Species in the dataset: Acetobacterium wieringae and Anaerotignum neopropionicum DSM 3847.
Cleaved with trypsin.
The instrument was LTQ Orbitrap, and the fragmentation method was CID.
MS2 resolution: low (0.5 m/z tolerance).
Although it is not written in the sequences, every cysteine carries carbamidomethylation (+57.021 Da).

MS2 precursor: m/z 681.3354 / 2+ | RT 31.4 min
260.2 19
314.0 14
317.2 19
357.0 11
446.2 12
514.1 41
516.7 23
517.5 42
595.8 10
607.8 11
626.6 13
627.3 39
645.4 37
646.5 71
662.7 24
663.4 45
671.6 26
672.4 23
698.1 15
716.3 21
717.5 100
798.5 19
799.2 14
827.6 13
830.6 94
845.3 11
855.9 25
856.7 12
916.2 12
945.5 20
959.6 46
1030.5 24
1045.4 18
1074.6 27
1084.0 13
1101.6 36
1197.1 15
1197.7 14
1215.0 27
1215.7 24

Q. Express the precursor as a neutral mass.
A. Using (m/z − 1.00728) × 2, the mass is 1360.656 Da.

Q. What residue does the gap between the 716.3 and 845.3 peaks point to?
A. The residue matching the gap of 129.0 is glutamate (E), residue mass 129.0.

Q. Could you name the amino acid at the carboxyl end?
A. That is lysine (K).

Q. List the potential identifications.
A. EMAAELAEAEGIK
Est. probability: 99%

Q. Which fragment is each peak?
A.
  260.2 y2
  317.2 y3
  446.2 y4
  517.5 y5
  646.5 y6
  717.5 y7
  830.6 y8
  959.6 y9
  1030.5 y10
  1101.6 y11
  645.4 b6
  716.3 b7
  845.3 b8
  1045.4 b10
  1215.7 b12
  627.3 b6-H2O
  827.6 b8-H2O
  1197.7 b12-H2O
  1074.6 a11